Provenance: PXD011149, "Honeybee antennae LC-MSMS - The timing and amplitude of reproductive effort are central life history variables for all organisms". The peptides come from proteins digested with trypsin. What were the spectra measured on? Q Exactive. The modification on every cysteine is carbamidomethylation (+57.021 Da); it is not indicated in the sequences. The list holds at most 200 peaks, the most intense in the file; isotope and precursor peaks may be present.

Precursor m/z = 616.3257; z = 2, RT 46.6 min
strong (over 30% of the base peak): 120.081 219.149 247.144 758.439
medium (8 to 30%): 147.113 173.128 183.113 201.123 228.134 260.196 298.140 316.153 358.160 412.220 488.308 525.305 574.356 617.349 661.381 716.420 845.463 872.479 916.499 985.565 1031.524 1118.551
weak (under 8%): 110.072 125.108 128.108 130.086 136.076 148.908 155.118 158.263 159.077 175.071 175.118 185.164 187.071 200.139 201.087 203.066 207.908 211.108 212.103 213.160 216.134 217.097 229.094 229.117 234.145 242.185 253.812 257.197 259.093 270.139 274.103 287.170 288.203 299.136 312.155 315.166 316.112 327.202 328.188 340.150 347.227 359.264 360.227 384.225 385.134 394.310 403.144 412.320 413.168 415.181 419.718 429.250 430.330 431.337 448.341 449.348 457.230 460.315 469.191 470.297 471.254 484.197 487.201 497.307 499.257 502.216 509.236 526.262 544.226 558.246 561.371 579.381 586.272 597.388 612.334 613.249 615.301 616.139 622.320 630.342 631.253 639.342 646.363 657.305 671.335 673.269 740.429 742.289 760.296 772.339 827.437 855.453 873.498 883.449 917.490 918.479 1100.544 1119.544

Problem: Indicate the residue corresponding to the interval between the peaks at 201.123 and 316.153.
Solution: Peak-to-peak difference 115.030; matches aspartate (D), residue mass 115.027.

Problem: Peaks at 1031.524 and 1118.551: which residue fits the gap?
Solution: Gap 87.027: serine (S), residue mass 87.032.

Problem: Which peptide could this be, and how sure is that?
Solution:
#1 LSDAEVEEVLK: 99%

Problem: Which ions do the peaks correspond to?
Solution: 147.113 y1 +K; 260.196 y2 +L; 359.264 y3 +V; 488.308 y4 +E; 716.420 y6 +VE; 845.463 y7 +E; 916.499 y8 +A; 1031.524 y9 +D; 1118.551 y10 +S; 201.123 b2 +LS; 316.153 b3 +D; 130.086 y1-17; 242.185 y2-18; 470.297 y4-18; 1100.544 y10-18; 183.113 b2-18; 298.140 b3-18; 173.128 a2; 274.103 SDA internal; 316.112 DAE internal; 340.150 EVE-18 internal; 358.160 EVE internal; 403.144 SDAE internal; 415.181 DAEV internal; 457.230 VEEV internal; 487.201 EVEE internal
Probably co-isolated: FVINPSGGLISK, 2+, precursor 616.36. Ions: 234.145 y2; 247.144 b2; 347.227 y3; 360.227 b3; 460.315 y4; 574.356 y6; 758.439 y8; 872.479 y9; 985.565 y10